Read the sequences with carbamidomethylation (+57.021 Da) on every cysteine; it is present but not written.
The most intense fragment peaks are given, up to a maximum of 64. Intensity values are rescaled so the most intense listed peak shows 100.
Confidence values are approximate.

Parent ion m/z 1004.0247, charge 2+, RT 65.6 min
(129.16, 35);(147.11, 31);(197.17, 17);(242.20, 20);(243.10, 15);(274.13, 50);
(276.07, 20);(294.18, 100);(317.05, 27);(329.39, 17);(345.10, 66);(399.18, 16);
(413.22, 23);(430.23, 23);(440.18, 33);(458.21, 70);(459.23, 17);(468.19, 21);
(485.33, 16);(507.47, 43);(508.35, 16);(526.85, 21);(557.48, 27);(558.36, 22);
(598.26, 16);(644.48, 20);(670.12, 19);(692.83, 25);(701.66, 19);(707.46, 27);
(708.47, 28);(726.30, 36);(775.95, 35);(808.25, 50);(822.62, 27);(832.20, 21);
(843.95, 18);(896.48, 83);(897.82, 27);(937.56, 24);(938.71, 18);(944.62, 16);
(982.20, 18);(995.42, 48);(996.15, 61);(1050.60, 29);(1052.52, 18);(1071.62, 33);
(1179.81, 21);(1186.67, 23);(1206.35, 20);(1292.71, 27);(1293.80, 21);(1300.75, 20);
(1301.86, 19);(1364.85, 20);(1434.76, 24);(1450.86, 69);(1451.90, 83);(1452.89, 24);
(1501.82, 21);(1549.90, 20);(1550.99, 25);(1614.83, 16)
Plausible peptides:
1) TDGALVSANKLDDTVNVFK | 0.99
Modified residues: none
Formula: C87H143N23O31
Calculated monoisotopic mass: 2006.0320 Da
Precursor mass error: +1.4 ppm
Bond coverage: 14 of 18
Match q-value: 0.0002
Neutral mass: 2006.035 Da
Order not shown by the fragments: T1-D2, N9-K10, T14-V15
Fragment matches: 147.11 = y1 +K; 294.18 = y2 +F; 507.47 = y4 +NV; 707.46 = y6 +TV; 937.56 = y8 +DD; 1050.60 = y9 +L; 1292.71 = y11 +NK; 1450.86 = y13 +SA; 726.30 = y13 2+; 1549.90 = y14 +V; 832.20 = y15 2+ +L; 896.48 = y17 2+ +GA; 274.13 = b3 +TDG; 345.10 = b4 +A; 458.21 = b5 +L; 557.48 = b6 +V; 644.48 = b7 +S; 1300.75 = b13; 1614.83 = b16 +TVN; 808.25 = b16 2+; 129.16 = y1-H2O; 944.62 = y18-H2O 2+; 440.18 = b5-H2O; 1052.52 = b11-H2O; 430.23 = a5; 995.42 = p-H2O 2+; 459.23 = b5 13C; 508.35 = y4 13C; 938.71 = y8 13C; 1293.80 = y11 13C; 1301.86 = b13 13C

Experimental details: Organism(s): Methylorubrum extorquens PA1. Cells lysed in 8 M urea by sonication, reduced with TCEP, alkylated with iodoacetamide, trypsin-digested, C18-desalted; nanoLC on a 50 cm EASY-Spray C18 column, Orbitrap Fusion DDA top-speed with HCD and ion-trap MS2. The sample was digested using trypsin. The fragmentation method was HCD, and the measurements were made on Orbitrap Fusion. Fragment masses are of low resolution, good to about 0.5 m/z.